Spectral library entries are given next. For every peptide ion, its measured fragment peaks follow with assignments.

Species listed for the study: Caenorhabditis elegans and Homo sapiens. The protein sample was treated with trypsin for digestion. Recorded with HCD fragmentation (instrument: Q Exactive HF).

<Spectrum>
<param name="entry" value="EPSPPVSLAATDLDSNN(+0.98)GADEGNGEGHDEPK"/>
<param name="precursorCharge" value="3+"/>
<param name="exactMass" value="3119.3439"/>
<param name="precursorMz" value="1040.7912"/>
<x>227.10 244.09 244.17 266.19 268.13 272.16 282.14 283.14 294.18 296.12 312.05 343.20 353.22 355.20 365.18 373.21 375.16 381.21 393.18 394.17 462.23 488.24 561.31 589.30 625.29 658.32 676.33 682.31 706.29 764.30 811.35 852.44 864.34 868.38 930.41 930.74 936.41 982.42 1023.44 1080.54 1157.48 1157.95 1165.57 1168.46 1214.50 1257.53 1283.48 1284.50 1347.54 1354.54 1355.56 1356.56 1396.60 1404.08 1404.61 1411.57 1463.56 1526.58 1574.81 1575.79 1710.65 1727.66 1842.66 2070.79</x>
<relInt>20 20 100 62 16 18 22 19 24 25 26 20 71 46 36 26 30 41 54 17 33 25 83 41 20 17 26 71 39 24 16 34 22 56 20 28 25 25 20 25 28 17 20 49 18 20 33 24 18 24 18 20 17 27 28 76 17 46 24 32 24 39 18 22</relInt>
<ann>"b(2)" "internal-N(+0.98)GA" "y(2)" "" "" "internal-SLA" "internal-PSP" "" "internal-PPV" "b(3)-H2O" "" "internal-SLAA" "" "y(3)-H2O" "" "y(3)" "" "internal-SPPV" "b(4)-H2O" "" "" "y(4)" "" "b(6)-H2O" "y(5)" "" "b(7)-H2O" "y(6)" "y(14)²⁺" "" "y(7)" "" "y(17)²⁺" "y(8)" "" "" "y(28)³⁺" "y(9)" "" "" "y(23)²⁺" "" "b(12)" "" "" "y(25)²⁺" "" "" "" "y(13)" "y(27)²⁺" "" "" "" "" "y(14)" "" "y(15)" "" "" "y(17)-NH3" "y(17)" "" "y(20)"</ann>
</Spectrum>
Reliability: strong